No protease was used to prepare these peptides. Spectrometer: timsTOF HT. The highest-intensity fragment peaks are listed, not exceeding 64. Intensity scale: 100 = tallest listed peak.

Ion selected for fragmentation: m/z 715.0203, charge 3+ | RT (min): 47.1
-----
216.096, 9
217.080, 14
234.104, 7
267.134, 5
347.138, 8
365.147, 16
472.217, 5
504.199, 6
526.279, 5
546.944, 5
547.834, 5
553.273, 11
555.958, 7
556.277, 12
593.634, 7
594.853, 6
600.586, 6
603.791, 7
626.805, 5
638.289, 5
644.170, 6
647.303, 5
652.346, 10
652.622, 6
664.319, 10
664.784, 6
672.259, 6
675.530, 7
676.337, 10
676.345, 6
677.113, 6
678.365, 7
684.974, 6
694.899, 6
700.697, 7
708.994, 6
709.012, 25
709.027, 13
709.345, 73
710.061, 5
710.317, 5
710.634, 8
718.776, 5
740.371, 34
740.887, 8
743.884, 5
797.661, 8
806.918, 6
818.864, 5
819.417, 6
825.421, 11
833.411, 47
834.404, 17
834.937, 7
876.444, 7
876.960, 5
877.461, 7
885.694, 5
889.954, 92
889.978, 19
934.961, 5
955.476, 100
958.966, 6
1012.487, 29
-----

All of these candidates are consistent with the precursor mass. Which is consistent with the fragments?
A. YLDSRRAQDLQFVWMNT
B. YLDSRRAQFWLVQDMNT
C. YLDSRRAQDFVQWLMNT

Result: C, YLDSRRAQDFVQWLMNT. The b and y ions that match come to 7 for A, 6 for B and 12 for C.

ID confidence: very strong
Peaks accounted for: y(2)-H2O = 216.10 | y(2)-NH3 = 217.08 | y(2) = 234.10 | y(3)-H2O = 347.14 | y(3) = 365.15 | b(9)++ = 553.27 | b(10)++ = 626.81 | y(5) = 664.32 | b(11)++ = 676.35 | p-H2O+++ = 709.01 | p-NH3+++ = 709.35 | b(12)++ = 740.37 | b(13)++ = 833.41 | y(14)++ = 876.44 | b(14)++ = 889.95 | b(15)++ = 955.48 | b(16)++ = 1012.49